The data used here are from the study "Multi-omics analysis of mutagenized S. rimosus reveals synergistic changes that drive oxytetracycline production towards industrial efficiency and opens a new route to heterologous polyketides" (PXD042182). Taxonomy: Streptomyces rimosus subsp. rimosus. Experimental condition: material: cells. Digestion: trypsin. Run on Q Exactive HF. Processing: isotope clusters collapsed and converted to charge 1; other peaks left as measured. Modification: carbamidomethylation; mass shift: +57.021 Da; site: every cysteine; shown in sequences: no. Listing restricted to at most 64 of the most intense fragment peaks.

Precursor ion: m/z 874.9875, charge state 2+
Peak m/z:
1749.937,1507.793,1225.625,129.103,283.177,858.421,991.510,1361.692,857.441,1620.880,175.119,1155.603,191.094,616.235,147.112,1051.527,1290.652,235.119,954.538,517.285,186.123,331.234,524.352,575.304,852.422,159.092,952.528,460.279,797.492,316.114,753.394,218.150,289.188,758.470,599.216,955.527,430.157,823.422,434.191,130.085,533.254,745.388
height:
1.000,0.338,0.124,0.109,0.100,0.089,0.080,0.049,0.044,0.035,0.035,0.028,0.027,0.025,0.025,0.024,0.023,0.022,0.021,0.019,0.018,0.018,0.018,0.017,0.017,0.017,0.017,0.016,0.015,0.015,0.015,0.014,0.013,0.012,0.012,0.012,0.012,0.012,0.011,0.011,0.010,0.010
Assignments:
y1 147.112
y2 218.150
y3 289.188
y9 991.510
y11 1225.625
y14 1507.793
y15 1620.880
b5 524.352
b7 758.470
y1-H2O 129.103
y1-NH3 130.085
y14-H2O++ 745.388
b9-H2O 952.528
PGK internal 283.177
PGKPH internal 517.285
Best hit: KLPGKPHPDTFLEAAK
Probability correct: 90%
Runners-up: n/a
Formula: C81H129N21O22
Precursor mass error: -0.9 ppm
Cleavages seen: 7 of 15
Source protein: Beta-phosphoglucomutase (SRIMR7_21565, A0ABY3Z439)
Organism: Streptomyces rimosus
Order taken from the database: P3-K5, P6-H7, P8-E13